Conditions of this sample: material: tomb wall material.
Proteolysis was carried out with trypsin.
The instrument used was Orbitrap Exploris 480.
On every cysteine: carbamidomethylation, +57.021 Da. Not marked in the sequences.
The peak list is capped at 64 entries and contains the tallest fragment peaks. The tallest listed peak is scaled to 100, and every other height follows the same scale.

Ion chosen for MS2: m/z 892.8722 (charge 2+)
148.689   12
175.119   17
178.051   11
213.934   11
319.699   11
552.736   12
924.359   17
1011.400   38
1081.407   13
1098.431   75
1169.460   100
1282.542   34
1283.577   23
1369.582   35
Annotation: 175.119: y1, 924.359: y7, 1011.400: y8, 1081.407: y9-NH3, 1098.431: y9, 1169.460: y10, 1282.542: y11, 1369.582: y12
Proposed sequence: CGPTSLASSCNESCVR - 0.90
Calculated monoisotopic mass: 1783.7288 Da
Precursor error: +0.6 ppm
Measured neutral mass: 1783.730 Da
Order taken from the database: C1-T4, C10-V15